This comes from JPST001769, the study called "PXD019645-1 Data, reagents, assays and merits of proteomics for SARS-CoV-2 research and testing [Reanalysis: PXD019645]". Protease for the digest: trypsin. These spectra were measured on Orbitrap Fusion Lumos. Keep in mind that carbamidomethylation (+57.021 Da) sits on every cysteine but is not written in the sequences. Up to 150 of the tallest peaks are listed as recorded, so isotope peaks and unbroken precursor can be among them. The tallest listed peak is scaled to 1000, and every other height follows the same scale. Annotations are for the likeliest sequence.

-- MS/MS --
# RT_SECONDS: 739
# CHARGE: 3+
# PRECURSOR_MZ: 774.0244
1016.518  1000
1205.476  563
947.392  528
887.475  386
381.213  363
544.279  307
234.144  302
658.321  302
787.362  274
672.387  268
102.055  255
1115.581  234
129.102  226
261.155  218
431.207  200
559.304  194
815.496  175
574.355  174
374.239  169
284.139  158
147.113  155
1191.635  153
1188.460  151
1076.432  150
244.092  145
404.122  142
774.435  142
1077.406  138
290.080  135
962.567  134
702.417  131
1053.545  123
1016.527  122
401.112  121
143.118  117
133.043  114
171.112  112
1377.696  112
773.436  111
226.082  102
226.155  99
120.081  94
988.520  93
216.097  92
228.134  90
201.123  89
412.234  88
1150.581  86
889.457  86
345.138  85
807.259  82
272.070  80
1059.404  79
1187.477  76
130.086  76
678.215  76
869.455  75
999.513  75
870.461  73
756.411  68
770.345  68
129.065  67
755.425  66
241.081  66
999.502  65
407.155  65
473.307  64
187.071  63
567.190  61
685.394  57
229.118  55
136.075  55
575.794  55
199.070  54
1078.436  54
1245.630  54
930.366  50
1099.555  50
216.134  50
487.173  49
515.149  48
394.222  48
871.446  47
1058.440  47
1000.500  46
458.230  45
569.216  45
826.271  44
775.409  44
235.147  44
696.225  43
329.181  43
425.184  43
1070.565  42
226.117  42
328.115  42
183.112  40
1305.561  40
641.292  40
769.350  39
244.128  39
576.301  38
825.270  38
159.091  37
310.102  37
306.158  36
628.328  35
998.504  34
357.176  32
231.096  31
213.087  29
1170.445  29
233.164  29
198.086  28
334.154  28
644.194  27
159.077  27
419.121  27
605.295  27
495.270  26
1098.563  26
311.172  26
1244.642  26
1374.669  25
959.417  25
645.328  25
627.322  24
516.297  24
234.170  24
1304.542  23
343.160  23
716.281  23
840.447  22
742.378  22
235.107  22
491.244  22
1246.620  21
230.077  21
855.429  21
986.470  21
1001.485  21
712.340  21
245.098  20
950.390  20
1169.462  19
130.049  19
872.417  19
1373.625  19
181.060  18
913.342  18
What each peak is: y1 = 147.11 | y2 = 234.14 | y3 = 381.21 | y4 = 544.28 | y5 = 658.32 | y6 = 787.36 | y7 = 947.39 | y8 = 1076.43 | y9 = 1205.48 | y10 = 1304.54 | b2 = 226.16 | b3 = 412.23 | b4 = 559.30 | b5 = 672.39 | b7 = 887.48 | b8 = 1016.52 | b9 = 1115.58 | y1-H2O = 129.10 | y1-NH3 = 130.09 | y2-H2O = 216.13 | y5-NH3 = 641.29 | y6-H2O = 769.35 | y7-NH3 = 930.37 | y8-NH3 = 1059.40 | y9-H2O = 1187.48 | y9-NH3 = 1188.46 | b3-H2O = 394.22 | b6-H2O = 755.43 | b6-NH3 = 756.41 | b8-H2O = 998.50 | b8-NH3 = 999.50 | b9-NH3 = 1098.56 | a8 = 988.52 | TN-H2O internal = 198.09 | EV-CO internal = 201.12 | TN internal = 216.10 | NE-H2O internal = 226.08 | EV internal = 229.12 | FS internal = 235.11 | NE internal = 244.09 | EC-H2O internal = 272.07 | PW internal = 284.14 | EC internal = 290.08 | WF-CO internal = 306.16 | LTN-H2O internal = 311.17 | LTN internal = 329.18 | WF internal = 334.15 | NEV internal = 343.16 | TNE internal = 345.14 | EEC-H2O internal = 401.11 | CEN internal = 404.12 | ENY internal = 407.16 | EEC internal = 419.12 | NYF internal = 425.18 | PWF internal = 431.21 | CENY internal = 567.19 | immonium E = 102.06 | immonium F = 120.08 | immonium C(cam) = 133.04 | immonium Y = 136.08 | immonium W = 159.09 | y2 13C = 235.15 | b8-NH3 13C = 1000.50
Best hit: KPWFLTNEVEECENYFSK
Reliability: 0.99
Mods: only the fixed ones
Theoretical neutral mass: 2319.0518 Da
Precursor mass error: -0.2 ppm
Intensity explained: 64%
Observed mass: 2319.051 Da
Probable second peptide in the scan: VAGENDFLQTVINK (2+), giving b2 = 171.11 | b3 = 228.13 | y2 = 261.16 | b4 = 357.18 | y3 = 374.24 | y4 = 473.31 | y5 = 574.36 | y6 = 702.42 | y7 = 815.50 | y8 = 962.57 | y10 = 1191.64 | y12 = 1377.70